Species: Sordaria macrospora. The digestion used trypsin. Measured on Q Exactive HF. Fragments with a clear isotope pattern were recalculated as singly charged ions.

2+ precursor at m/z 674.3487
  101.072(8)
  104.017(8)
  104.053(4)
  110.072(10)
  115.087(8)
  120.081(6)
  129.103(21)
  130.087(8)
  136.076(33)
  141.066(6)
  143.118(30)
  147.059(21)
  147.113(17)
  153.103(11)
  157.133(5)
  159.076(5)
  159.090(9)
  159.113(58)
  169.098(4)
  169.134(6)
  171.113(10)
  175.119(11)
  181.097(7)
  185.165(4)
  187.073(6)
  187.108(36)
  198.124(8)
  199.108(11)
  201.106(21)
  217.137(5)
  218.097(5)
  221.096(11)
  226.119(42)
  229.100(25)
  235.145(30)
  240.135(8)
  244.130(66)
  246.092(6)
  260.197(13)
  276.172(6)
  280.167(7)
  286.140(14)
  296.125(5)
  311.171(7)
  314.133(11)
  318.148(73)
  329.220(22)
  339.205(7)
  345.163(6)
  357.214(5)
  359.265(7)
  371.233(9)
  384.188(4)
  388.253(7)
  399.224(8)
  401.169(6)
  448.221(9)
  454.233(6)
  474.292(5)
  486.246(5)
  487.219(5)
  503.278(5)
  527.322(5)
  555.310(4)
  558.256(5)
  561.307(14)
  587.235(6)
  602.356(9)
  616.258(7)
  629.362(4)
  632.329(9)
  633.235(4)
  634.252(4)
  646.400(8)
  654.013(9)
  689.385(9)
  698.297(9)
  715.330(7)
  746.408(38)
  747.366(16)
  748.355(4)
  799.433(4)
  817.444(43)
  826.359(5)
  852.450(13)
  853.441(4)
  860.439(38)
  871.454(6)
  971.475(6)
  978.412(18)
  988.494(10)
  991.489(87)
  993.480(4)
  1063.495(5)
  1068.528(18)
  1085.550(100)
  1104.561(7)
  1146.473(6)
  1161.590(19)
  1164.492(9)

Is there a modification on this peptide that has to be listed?
Yes, record propionamide on C5.

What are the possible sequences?
* SVGIC[Propionamide]AGSGADVLK (90%)

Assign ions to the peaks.
y1: 147.113
y2: 260.197
y3: 359.265
y4: 474.292
y6: 602.356
y7: 689.385
y8: 746.408
y9: 817.444
y10: 991.489
y12: 1161.590
b2: 187.108
b3: 244.130
b4: 357.214
y1-H2O: 129.103
y1-NH3: 130.087
y5-H2O: 527.322
y9-H2O: 799.433
b2-H2O: 169.098
b3-H2O: 226.119
b4-H2O: 339.205
a2: 159.113
a4: 329.220
internal ADV: 286.140
internal ADVL: 399.224

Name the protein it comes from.
Uncharacterized protein (SMACR_06411, A0A8S8ZEP7), residues 255 to 268.